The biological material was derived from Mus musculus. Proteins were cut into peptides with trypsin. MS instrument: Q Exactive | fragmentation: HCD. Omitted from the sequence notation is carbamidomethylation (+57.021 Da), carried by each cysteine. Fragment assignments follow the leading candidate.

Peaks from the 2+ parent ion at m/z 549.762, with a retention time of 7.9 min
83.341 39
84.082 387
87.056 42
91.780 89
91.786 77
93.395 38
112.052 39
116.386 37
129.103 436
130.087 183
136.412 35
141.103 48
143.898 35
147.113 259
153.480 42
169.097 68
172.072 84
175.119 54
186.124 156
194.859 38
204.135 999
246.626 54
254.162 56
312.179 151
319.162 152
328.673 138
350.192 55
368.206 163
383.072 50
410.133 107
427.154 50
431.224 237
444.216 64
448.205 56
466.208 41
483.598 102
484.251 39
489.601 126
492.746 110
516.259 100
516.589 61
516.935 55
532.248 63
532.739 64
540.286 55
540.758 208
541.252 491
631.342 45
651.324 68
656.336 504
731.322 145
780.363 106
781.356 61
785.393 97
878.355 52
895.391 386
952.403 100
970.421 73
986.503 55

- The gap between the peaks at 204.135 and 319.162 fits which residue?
  The spacing comes out at 115.027. That corresponds to aspartate (D), residue mass 115.027.

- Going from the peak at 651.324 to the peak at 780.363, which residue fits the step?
  Between the peaks lies a gap of 129.039, matching glutamate (E), for which the residue mass is 129.043.

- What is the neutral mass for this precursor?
  1097.509 Da, which is the difference m/z − 1.00728 multiplied by 2.

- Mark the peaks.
  y1 (147.113); y2 (204.135); y3 (319.162); y4 (448.205); y7 (731.322); y8^2 (444.216); y9^2 (492.746); b3 (368.206); b6 (651.324); b7 (780.363); b8 (895.391); y1-18 (129.103); y1-17 (130.087); y2-18 (186.124); b3-18 (350.192); a1 (87.056); precursor-18^2 (540.758); precursor-17^2 (541.252); internal PR (254.162); K-17 immonium (84.082)

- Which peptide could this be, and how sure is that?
  NPRPGEEDGK
ID confidence: confident, 99%

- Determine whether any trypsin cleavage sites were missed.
  None present.

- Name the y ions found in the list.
  y1, y2, y3, y4, y7, y8 and y9.